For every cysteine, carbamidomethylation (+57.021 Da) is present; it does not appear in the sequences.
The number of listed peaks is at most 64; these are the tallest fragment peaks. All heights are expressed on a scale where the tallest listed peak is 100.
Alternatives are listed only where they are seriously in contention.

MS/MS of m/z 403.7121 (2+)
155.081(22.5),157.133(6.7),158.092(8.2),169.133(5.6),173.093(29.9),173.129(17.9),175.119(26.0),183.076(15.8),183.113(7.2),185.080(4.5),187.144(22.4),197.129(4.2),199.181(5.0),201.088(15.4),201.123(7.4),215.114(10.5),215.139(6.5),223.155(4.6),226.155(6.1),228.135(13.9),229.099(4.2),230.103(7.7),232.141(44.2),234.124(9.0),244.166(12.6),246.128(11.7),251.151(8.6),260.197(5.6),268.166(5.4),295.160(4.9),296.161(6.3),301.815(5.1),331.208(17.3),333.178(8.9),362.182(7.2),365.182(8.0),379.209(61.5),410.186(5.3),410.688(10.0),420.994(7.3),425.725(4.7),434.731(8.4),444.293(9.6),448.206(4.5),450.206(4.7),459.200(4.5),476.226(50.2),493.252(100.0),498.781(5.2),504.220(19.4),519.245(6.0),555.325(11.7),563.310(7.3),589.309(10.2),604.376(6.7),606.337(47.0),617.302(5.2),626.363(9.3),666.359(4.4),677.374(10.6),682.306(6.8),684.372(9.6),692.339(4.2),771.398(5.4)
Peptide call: EALNFGR
Confidence: 0.99
Lower-ranked matches: n/a
Mods: none
Molecular formula: C35H55N11O11
Calculated monoisotopic mass: 805.4083 Da
Intensity explained: 55%
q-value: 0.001
Measured neutral mass: 805.410 Da
Specificity: one end was not made by the enzyme
Matched peaks:
| m/z | ion |
|---|---|
| 158.09 | y1-NH3+ |
| 173.09 | a2+ |
| 175.12 | y1+ |
| 183.08 | b2-H2O+ |
| 201.09 | b2+ |
| 215.11 | y2-NH3+ |
| 228.14 | internal LN |
| 232.14 | y2+ |
| 295.16 | y5-NH3++ |
| 296.16 | b3-H2O+ |
| 362.18 | y3-NH3+ |
| 379.21 | y3+ |
| 476.23 | y4-NH3+ |
| 493.25 | y4+ |
| 589.31 | y5-NH3+ |
| 606.34 | y5+ |
| 677.37 | y6+ |

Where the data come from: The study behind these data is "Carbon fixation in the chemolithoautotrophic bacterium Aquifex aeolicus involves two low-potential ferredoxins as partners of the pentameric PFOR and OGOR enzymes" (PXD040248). Source organism: Aquifex aeolicus. The sample: strain: VF5; material: cells; medium: SME mineral medium with thiosulfate under H2/CO2; time: late exponential phase; extract: total protein extract (5% SDS), S-Trap digestion. Proteolysis was carried out with trypsin. Instrument: Q Exactive (fragmentation by HCD).